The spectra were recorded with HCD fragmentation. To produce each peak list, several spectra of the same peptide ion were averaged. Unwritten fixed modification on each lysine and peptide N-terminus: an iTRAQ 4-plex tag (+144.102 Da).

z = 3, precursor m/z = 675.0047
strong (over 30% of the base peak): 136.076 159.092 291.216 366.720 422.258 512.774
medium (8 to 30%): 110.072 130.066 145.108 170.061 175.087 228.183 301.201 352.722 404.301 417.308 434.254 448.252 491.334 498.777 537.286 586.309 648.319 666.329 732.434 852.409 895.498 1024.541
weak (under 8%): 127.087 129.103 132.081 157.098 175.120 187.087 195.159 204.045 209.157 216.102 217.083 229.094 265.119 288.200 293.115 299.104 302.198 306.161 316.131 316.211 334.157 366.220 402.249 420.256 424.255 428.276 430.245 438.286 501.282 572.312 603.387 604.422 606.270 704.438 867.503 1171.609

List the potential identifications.
KWEYEFWEDMK (secure, 99%)

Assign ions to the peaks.
- immonium Y, 136.076
- intact tag, 145.108
- immonium W, 159.092
- b1^2+, 209.157
- int. EY-CO, 265.119
- y1, 291.216
- int. EY, 293.115
- b2^2+, 302.198
- int. FW-CO, 306.161
- int. WE, 316.131
- int. FW, 334.157
- b3^2+, 366.720
- b1, 417.308
- y2, 422.258
- b4^2+, 448.252
- b5^2+, 512.774
- y3, 537.286
- b6^2+, 586.309
- b2, 603.387
- y4-H2O, 648.319
- y4, 666.329
- a3, 704.438
- b3, 732.434
- y5, 852.409
- a4, 867.503
- b4, 895.498
- b5, 1024.541
- b6, 1171.609

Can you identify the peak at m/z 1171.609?
At m/z 1171.609 the ion is b6, which denotes the first 6 residues (KWEYEF), charge 1+.